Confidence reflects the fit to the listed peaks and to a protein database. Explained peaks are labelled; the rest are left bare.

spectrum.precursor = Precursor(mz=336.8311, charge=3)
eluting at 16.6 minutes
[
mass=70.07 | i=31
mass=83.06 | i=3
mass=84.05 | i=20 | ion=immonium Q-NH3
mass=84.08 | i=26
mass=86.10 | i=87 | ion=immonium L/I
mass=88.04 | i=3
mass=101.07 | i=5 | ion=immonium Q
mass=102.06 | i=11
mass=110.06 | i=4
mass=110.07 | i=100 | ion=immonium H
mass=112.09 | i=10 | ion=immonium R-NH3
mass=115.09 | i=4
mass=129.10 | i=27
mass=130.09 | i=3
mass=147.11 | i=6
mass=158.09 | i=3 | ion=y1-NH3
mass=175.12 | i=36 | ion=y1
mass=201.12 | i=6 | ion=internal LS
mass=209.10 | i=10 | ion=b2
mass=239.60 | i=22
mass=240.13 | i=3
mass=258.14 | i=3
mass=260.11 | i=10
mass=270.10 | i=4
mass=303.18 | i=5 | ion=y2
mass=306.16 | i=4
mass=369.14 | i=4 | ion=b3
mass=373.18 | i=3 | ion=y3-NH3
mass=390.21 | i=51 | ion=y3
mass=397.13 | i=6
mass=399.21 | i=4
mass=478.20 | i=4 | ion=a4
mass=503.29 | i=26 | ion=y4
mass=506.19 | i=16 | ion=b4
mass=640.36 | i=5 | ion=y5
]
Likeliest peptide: HAC(cam)HLSQR (prob. 99%)
Modified residues: carbamidomethylation on C3
Molecular formula: C40H65N17O12S
Matched intensity: 69%
Bond coverage: 6 of 7
Taxon: Mus musculus
Neutral mass: 1007.471 Da
Order not fixed by the main ion series: H1-A2

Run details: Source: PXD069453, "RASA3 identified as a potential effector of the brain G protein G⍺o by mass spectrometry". Species sampled: Mus musculus. Experimental condition: material: whole brain lysate immunoprecipitate; treatment: anti-Gαo IP, GDP; dose: 100 µM nucleotide; extract: gel plug in-gel tryptic digest. The enzyme used for digestion was trypsin. Measured on Q Exactive Plus.